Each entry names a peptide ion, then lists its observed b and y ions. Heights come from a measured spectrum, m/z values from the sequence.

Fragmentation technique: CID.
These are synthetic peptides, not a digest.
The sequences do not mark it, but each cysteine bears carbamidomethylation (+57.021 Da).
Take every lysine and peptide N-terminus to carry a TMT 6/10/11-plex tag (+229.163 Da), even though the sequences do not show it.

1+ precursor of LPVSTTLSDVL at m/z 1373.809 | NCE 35
539.375 -> I=7 <b3>, 626.407 -> I=5 <b4>, 727.455 -> I=6 <b5>, 828.503 -> I=14 <b6>,
941.587 -> I=22 <b7>, 1028.619 -> I=16 <b8>, 1031.562 -> I=13 <y10>, 1143.646 -> I=100 <b9>,
1242.714 -> I=87 <b10>

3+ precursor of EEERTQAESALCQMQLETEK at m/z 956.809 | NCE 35
359.213 -> I=5 <b1>, 376.276 -> I=25 <y1>, 387.203 -> I=2 <b4++>, 488.255 -> I=12 <b2>,
488.779 -> I=4 <y6++>, 501.756 -> I=3 <b6++>, 505.318 -> I=13 <y2>, 537.275 -> I=4 <b7++>,
554.299 -> I=1 <y7++>, 601.796 -> I=21 <b8++>, 606.366 -> I=41 <y3>, 617.298 -> I=9 <b3>,
618.329 -> I=6 <y8++>, 645.312 -> I=11 <b9++>, 680.831 -> I=19 <b10++>, 698.344 -> I=2 <y9++>,
735.409 -> I=50 <y4>, 737.373 -> I=33 <b11++>, 754.886 -> I=2 <y10++>, 773.399 -> I=5 <b4>,
817.388 -> I=35 <b12++>, 833.921 -> I=2 <y12++>, 848.493 -> I=55 <y5>, 874.447 -> I=6 <b5>,
881.417 -> I=78 <b13++>, 898.442 -> I=3 <y13++>, 933.961 -> I=6 <y14++>, 946.938 -> I=7 <b14++>,
976.551 -> I=20 <y6>, 997.990 -> I=4 <y15++>, 1002.505 -> I=18 <b6>, 1010.967 -> I=100 <b15++>,
1048.514 -> I=3 <y16++>, 1067.509 -> I=46 <b16++>, 1073.542 -> I=5 <b7>, 1107.592 -> I=23 <y7>,
1126.564 -> I=13 <y17++>, 1132.030 -> I=64 <b17++>, 1182.554 -> I=15 <b18++>, 1191.086 -> I=19 <y18++>,
1202.585 -> I=13 <b8>, 1235.650 -> I=12 <y8>, 1247.075 -> I=12 <b19++>, 1255.607 -> I=11 <y19++>,
1289.617 -> I=3 <b9>, 1360.654 -> I=10 <b10>, 1395.681 -> I=11 <y9>, 1473.738 -> I=11 <b11>,
1508.765 -> I=3 <y10>, 1579.802 -> I=2 <y11>, 1666.834 -> I=6 <y12>, 1761.828 -> I=3 <b13>,
1866.914 -> I=1 <y14>, 1892.868 -> I=3 <b14>

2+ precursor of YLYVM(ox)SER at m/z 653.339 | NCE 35
393.234 -> I=50 <b1>, 506.318 -> I=50 <b2>, 669.381 -> I=50 <b3>, 768.449 -> I=100 <b4>

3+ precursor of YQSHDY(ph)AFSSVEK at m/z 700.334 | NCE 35
346.213 -> I=2 <y4++>, 373.195 -> I=2 <b4++>, 376.276 -> I=20 <y1>, 393.234 -> I=2 <b1>,
430.709 -> I=12 <b5++>, 505.318 -> I=59 <y2>, 521.292 -> I=4 <b2>, 552.223 -> I=45 <b6++>,
587.742 -> I=100 <b7++>, 604.387 -> I=22 <y3>, 608.324 -> I=4 <b3>, 620.297 -> I=2 <y8++>,
661.276 -> I=56 <b8++>, 677.810 -> I=8 <y9++>, 691.419 -> I=26 <y4>, 704.792 -> I=4 <b9++>,
745.383 -> I=7 <b4>, 746.340 -> I=4 <y10++>, 748.308 -> I=4 <b10++>, 778.451 -> I=34 <y5>,
789.856 -> I=10 <y11++>, 797.842 -> I=6 <b11++>, 853.885 -> I=3 <y12++>, 860.410 -> I=3 <b5>,
862.364 -> I=19 <b12++>, 925.519 -> I=15 <y6>, 996.556 -> I=5 <y7>, 1103.440 -> I=1 <b6>,
1174.477 -> I=2 <b7>, 1239.586 -> I=2 <y8>

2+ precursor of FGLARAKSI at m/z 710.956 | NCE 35
377.239 -> I=18 <b1>, 434.260 -> I=12 <b2>, 437.787 -> I=2 <y6++>, 494.329 -> I=2 <y7++>,
522.840 -> I=7 <y8++>, 547.344 -> I=19 <b3>, 576.392 -> I=18 <y3>, 601.892 -> I=65 <b7++>,
618.381 -> I=13 <b4>, 645.408 -> I=100 <b8++>, 647.429 -> I=34 <y4>, 774.482 -> I=17 <b5>,
803.530 -> I=7 <y5>, 845.519 -> I=6 <b6>, 874.567 -> I=16 <y6>, 987.651 -> I=7 <y7>,
1044.673 -> I=37 <y8>

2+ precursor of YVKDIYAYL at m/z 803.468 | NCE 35
295.165 -> I=1 <y2>, 393.234 -> I=3 <b1>, 482.797 -> I=71 <b4++>, 492.302 -> I=2 <b2>,
539.339 -> I=20 <b5++>, 607.355 -> I=11 <y8++>, 620.871 -> I=52 <b6++>, 642.350 -> I=11 <y5>,
656.389 -> I=100 <b7++>, 737.921 -> I=58 <b8++>, 849.560 -> I=1 <b3>, 964.587 -> I=6 <b4>,
1077.671 -> I=3 <b5>, 1114.635 -> I=4 <y7>, 1213.703 -> I=4 <y8>, 1240.734 -> I=3 <b6>,
1311.771 -> I=4 <b7>

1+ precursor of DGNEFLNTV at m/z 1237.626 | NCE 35
345.197 -> I=2 <b1>, 402.219 -> I=2 <b2>, 516.262 -> I=16 <b3>, 645.304 -> I=50 <b4>,
792.373 -> I=81 <b5>, 893.436 -> I=2 <y8>, 905.457 -> I=100 <b6>, 1019.500 -> I=100 <b7>,
1120.547 -> I=62 <b8>

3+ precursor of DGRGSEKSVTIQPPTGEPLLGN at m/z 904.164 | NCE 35
345.197 -> I=8 <b1>, 416.250 -> I=1 <y4>, 513.303 -> I=7 <y5>, 638.357 -> I=2 <b8++>,
687.891 -> I=7 <b9++>, 738.415 -> I=5 <b10++>, 794.957 -> I=21 <b11++>, 858.986 -> I=100 <b12++>,
994.520 -> I=20 <y10>, 1006.562 -> I=5 <b15++>, 1035.073 -> I=4 <b16++>, 1099.594 -> I=41 <b17++>,
1122.579 -> I=1 <y11>, 1148.121 -> I=1 <b18++>, 1183.647 -> I=18 <y21++>, 1204.663 -> I=19 <b19++>,
1261.205 -> I=2 <b20++>, 1289.716 -> I=1 <b21++>, 1716.964 -> I=3 <b12>

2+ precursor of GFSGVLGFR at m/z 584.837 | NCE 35
175.119 -> I=11 <y1>, 287.192 -> I=15 <b1>, 322.187 -> I=2 <y2>, 379.209 -> I=9 <y3>,
434.260 -> I=16 <b2>, 441.745 -> I=2 <y8++>, 492.293 -> I=13 <y4>, 521.292 -> I=11 <b3>,
578.314 -> I=14 <b4>, 591.361 -> I=1 <y5>, 648.383 -> I=21 <y6>, 677.382 -> I=100 <b5>,
735.415 -> I=30 <y7>, 790.466 -> I=88 <b6>, 847.488 -> I=81 <b7>, 882.483 -> I=18 <y8>,
994.556 -> I=39 <b8>